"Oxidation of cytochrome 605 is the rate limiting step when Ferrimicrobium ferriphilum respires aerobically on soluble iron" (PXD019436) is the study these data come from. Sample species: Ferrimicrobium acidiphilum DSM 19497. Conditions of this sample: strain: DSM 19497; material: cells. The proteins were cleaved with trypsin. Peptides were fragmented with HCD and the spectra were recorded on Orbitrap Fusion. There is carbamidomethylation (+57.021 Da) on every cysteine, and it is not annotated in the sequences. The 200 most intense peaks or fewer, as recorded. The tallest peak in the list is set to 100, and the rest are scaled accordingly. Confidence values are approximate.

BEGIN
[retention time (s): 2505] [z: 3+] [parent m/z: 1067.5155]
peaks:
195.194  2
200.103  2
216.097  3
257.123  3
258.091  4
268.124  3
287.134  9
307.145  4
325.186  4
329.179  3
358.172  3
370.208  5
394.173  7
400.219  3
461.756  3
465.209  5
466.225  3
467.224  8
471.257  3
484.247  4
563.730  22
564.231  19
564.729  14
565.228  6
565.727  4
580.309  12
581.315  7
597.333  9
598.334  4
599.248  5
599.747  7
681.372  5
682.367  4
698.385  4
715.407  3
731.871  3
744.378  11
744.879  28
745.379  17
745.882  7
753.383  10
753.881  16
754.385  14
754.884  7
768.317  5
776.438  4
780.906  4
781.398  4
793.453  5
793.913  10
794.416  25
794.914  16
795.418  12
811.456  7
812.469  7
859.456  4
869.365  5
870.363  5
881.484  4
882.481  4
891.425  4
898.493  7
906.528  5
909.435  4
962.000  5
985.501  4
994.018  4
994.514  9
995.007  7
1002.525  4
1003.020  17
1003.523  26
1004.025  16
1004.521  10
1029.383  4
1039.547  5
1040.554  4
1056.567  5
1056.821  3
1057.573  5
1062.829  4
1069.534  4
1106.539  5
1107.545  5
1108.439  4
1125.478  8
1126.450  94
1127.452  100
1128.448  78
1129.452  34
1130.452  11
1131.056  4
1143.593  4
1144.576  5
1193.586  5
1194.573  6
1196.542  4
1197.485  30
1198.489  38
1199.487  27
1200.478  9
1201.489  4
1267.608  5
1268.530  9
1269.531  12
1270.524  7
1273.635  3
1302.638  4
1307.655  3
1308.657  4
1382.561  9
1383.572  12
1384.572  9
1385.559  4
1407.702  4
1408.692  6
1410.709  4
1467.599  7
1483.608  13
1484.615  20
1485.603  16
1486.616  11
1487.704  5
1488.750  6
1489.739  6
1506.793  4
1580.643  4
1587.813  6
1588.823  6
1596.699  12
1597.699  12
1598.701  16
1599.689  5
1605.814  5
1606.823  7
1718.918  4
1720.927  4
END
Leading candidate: QAGINITLSSASFNTVITNAAPCTSSQ[+0.9840]ASCK
Match confidence: highly likely, 95%
Other possibilities: none in contention
Mods: deamidation on Q27 | Chemical formula: C132H218N38O50S2 | Matched intensity: 59% | Bond coverage: 22 of 30 | Organism: Ferrimicrobium acidiphilum | Precursor neutral mass: 3199.525 Da | Residues whose order the peaks leave open: Q1-A2, S10-A11, F13-V16, S25-Q27, C30-K31
What each peak is:
1127.45  y10 M+1
1126.45  y10
1128.45  y10 M+2
1198.49  y11 M+1
1129.45  y10 M+3
1197.49  y11
1199.49  y11 M+2
563.73  y10 2+
1484.62  y14 M+1
564.23  y10 2+ M+1
1598.70  y15 M+2
564.73  y10 2+ M+2
1483.61  y14
1269.53  y12 M+1
580.31  b6-NH3
1597.70  y15 M+1
1383.57  y13 M+1
1596.70  y15
597.33  b6
1384.57  y13 M+2
1268.53  y12
1382.56  y13
287.13  internal-TNA
467.22  b5-NH3
811.46  b8
1270.52  y12 M+2
898.49  b9
394.17  y3
581.32  b6-NH3 M+1
565.23  y10 2+ M+3
1587.81  b16-NH3
1488.75  b15-NH3
1588.82  b16-NH3 M+1
793.45  b8-H2O
870.36  y8 M+1
768.32  y7
1057.57  b11 M+1
1056.57  b11
869.37  y8
370.21  b4
599.25  y11 2+
465.21  y4
1039.55  b11-NH3
307.15  y2
1029.38  y9
598.33  b6 M+1
882.48  b9-NH3 M+1
881.48  b9-NH3
1108.44  y10-H2O
698.39  b7
1143.59  b12
1040.55  b11-NH3 M+1
484.25  b5
400.22  internal-ITNA
257.12  b3
1273.64  b13-NH3
358.17  internal-TNAA
329.18  internal-NIT
200.10  b2